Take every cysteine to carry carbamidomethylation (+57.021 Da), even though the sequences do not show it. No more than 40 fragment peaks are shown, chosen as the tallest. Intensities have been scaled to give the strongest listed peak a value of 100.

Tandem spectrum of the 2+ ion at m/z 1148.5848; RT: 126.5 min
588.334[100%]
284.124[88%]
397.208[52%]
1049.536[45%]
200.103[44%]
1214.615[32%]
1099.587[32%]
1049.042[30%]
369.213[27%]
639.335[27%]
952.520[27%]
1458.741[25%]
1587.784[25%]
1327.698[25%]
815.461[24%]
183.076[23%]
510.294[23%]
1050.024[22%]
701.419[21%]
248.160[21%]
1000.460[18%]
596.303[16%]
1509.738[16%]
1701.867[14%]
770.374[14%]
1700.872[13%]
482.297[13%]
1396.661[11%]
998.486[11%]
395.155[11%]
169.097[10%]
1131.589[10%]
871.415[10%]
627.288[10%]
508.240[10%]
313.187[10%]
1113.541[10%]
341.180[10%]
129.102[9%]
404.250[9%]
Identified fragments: y2 (248.160) | y4 (404.250) | y6 (588.334) | y7 (701.419) | y8 (815.461) | y9 (952.520) | y10 (1099.587) | y11 (1214.615) | y12 (1327.698) | y13 (1458.741) | y14 (1587.784) | y15 (1700.872) | y19(2+) (1049.042) | b2 (200.103) | b6 (596.303) | y1-H2O (129.102) | b2-NH3 (183.076) | int(PA) (169.097) | int(PAD) (284.124) | int(PSGV) (341.180) | int(PADL) (397.208) | int(PADLL) (510.294) | int(PADLLE) (639.335) | y19(2+)+i (1049.536) | y15+i (1701.867)
Candidate: AQPADLLEMLDFHNLPSGVTK - 99%
Modified residues: none; Error: -0.8 ppm; Matched intensity: 79%; Cleavages seen: 13 of 20; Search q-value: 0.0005; Protein: Collagen alpha-1(V) chain (Col5a1, O88207); Protein positions: 37-57; Species: Mus musculus; Observed mass: 2295.155 Da; Cleavage: one end was not made by the enzyme; Residues whose order the peaks leave open: A1-Q2, P3-L6, P16-S17, G18-V19, T20-K21

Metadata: Organism: Mus musculus. The peptides come from proteins digested with trypsin. The measurements used Orbitrap Exploris 480 as the mass spectrometer and HCD for fragmentation.